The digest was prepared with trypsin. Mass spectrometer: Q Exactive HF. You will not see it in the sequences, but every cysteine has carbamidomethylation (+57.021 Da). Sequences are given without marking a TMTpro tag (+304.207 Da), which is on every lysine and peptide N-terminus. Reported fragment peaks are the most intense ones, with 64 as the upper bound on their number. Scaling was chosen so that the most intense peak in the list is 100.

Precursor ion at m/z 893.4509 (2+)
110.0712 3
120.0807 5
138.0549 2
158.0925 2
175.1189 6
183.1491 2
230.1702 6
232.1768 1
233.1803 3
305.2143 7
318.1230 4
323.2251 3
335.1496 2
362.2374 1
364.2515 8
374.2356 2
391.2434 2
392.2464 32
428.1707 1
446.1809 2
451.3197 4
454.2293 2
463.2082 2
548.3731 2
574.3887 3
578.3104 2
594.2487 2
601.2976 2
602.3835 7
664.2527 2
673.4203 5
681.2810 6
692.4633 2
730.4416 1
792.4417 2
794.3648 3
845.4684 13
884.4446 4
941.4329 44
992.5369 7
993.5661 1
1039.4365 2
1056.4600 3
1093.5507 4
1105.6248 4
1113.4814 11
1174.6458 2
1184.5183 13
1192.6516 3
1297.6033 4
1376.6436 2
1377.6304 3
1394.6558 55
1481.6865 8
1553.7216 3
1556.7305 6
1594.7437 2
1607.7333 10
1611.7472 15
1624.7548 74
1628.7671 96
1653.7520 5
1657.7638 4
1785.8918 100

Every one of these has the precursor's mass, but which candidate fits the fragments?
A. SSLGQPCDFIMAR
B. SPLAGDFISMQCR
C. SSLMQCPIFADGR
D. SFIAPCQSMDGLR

(B)
Matched b and y ions by option: 3 for A, 20 for B, 3 for C and 3 for D.

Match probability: 99%
Fragment ions:
120.0807: imm(F)
158.0925: y1-NH3
175.1189: y1
305.2143: whole tag
318.1230: y2-NH3
335.1496: y2
364.2515: a1
392.2464: b1
446.1809: y3-NH3
454.2293: int PLAGD
463.2082: y3
574.3887: a3
594.2487: y4
601.2976: int PLAGDF
602.3835: b3
664.2527: y5-NH3
673.4203: b4
681.2810: y5
730.4416: b5
794.3648: y6
845.4684: b6
884.4446: p-H2O++
941.4329: y7
992.5369: b7
1039.4365: y8-NH3
1056.4600: y8
1105.6248: b8
1113.4814: y9
1174.6458: b9-H2O
1184.5183: y10
1192.6516: b9
1297.6033: y11
1376.6436: y12-H2O
1377.6304: y12-NH3
1394.6558: y12
1594.7437: b12-NH3
1785.8918: p
Likely also present: SADTLWDIQK (2+), giving y1 451.3197, b3 578.3104, y3 692.4633, b5 792.4417, y5 993.5661, b7 1093.5507